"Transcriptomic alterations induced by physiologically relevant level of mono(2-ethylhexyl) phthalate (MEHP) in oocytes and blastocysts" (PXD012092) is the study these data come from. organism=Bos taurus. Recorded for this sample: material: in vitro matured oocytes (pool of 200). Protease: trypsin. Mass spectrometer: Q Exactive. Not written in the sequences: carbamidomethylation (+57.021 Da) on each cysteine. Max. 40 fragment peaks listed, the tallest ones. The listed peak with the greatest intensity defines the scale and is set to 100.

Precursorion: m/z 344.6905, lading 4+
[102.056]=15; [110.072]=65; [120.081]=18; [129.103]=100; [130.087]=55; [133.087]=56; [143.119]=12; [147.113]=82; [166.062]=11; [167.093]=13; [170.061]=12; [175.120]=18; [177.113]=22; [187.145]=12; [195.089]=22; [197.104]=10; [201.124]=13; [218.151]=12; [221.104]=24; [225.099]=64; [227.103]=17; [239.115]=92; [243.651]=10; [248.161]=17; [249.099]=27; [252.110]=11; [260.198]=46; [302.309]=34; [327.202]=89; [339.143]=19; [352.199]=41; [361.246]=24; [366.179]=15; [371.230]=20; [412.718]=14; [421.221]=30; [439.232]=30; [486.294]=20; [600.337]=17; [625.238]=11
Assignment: THLSLSHNPELK
P(correct): 99%
Other possibilities: nothing close
Calculated monoisotopic mass: 1374.7256 Da
Bond coverage: 8 of 11
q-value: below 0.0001
Neutral mass: 1374.733 Da
Order taken from the database: T1-H2, S6-H7, P9-E10
Fragment ions: y1 at 147.113; y2 at 260.198; y4 at 486.294; y4(2+) at 243.651; y5 at 600.337; y7(2+) at 412.718; b2 at 239.115; b3 at 352.199; b4 at 439.232; y1-18 at 129.103; y1-17 at 130.087; y3-18 at 371.230; b2-18 at 221.104; b4-18 at 421.221; int. SH-28 at 197.104; int. LS at 201.124; int. SH at 225.099; int. PE at 227.103; int. HN at 252.110; int. SHN at 339.143; imm(E) at 102.056; imm(H) at 110.072